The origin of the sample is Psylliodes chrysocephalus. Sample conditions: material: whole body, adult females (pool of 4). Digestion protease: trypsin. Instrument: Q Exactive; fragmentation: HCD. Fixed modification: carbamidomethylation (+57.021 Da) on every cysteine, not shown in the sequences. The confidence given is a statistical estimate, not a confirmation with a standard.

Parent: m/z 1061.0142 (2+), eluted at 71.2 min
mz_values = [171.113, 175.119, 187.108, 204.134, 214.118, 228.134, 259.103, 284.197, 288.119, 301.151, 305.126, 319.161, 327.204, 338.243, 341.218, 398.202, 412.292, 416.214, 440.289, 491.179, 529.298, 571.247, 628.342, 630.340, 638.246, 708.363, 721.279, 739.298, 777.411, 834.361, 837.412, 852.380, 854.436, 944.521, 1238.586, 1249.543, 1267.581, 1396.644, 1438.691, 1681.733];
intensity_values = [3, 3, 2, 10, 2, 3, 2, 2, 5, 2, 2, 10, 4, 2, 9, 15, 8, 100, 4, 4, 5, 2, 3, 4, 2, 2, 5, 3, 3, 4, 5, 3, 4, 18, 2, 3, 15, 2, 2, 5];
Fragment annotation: 171.11 is b2 | 187.11 is y2-NH3 | 204.13 is y2 | 214.12 is int GVG | 284.20 is b3 | 301.15 is y3-H2O | 319.16 is y3 | 327.20 is int LGVG | 341.22 is b4 | 398.20 is y4-H2O | 412.29 is a5 | 416.21 is y4 | 440.29 is b5 | 491.18 is int PYDD | 529.30 is y5 | 630.34 is y6 | 638.25 is int PYDDF | 708.36 is b8-NH3 | 739.30 is int PYDDFT | 777.41 is y7 | 837.41 is b9-NH3 | 854.44 is b9 | 1267.58 is y11 | 1681.73 is y15
Best hit: GLLGVGNNEPYDDFTIPN[Deamidated]GK
Match probability: 99%
Not ruled out: none close
Mods: deamidation on N18
Chemical formula: C94H141N23O33
Mass error: +3.6 ppm
Explained intensity: 78%
Bonds covered: 11 of 19
Organism: Psylliodes chrysocephalus